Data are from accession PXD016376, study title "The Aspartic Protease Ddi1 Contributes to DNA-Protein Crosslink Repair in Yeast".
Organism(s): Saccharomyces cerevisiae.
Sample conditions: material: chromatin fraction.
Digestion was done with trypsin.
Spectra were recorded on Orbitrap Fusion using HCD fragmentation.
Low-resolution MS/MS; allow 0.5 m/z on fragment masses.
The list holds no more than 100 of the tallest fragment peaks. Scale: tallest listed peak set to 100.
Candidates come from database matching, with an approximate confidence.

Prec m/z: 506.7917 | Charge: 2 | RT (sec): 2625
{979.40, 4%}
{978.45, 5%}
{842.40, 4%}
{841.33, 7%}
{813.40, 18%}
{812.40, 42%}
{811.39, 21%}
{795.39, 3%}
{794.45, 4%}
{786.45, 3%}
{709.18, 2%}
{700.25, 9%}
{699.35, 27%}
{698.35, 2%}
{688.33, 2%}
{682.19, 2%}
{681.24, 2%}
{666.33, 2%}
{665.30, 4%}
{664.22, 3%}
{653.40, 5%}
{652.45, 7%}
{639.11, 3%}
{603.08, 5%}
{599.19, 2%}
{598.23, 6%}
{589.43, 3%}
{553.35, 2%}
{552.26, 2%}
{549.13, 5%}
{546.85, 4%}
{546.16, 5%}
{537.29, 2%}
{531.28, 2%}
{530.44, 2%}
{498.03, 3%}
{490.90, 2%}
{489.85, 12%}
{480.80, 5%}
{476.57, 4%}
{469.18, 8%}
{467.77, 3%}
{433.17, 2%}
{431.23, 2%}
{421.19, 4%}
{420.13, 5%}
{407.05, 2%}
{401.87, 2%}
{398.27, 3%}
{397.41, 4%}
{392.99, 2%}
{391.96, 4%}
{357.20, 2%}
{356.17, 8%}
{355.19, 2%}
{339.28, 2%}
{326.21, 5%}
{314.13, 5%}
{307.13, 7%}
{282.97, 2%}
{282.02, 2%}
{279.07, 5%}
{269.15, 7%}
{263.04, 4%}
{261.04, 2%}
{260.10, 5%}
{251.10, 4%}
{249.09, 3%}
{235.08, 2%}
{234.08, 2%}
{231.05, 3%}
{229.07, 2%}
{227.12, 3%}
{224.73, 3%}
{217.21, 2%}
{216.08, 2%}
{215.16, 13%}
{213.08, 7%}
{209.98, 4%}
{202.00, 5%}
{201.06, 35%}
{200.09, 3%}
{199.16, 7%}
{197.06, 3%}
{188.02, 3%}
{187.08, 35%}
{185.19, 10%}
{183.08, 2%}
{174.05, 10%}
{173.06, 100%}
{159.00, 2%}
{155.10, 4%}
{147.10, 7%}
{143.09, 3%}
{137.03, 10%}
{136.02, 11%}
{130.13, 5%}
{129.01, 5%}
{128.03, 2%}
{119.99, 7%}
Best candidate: SLLTELSNK[+8.0142]
Probability: 99%
Modifications: a heavy SILAC label on K9
Molecular formula: C37[13C]6H77N9[15N]2O16
Monoisotopic mass: 1011.5692 Da
Explained intensity: 44%
Bond coverage: 7 of 8
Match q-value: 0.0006
Stretches of unproven order: S1-L2
Ions assigned: 155.10: y1 | 269.15: y2 | 356.17: y3 | 469.18: y4 | 598.23: y5 | 699.35: y6 | 812.40: y7 | 201.06: b2 | 314.13: b3 | 251.10: y2-H2O | 183.08: b2-H2O | 841.33: b8-NH3 | 173.06: a2 | 357.20: y3 13C | 599.19: y5 13C | 700.25: y6 13C | 813.40: y7 13C | 842.40: b8-NH3 13C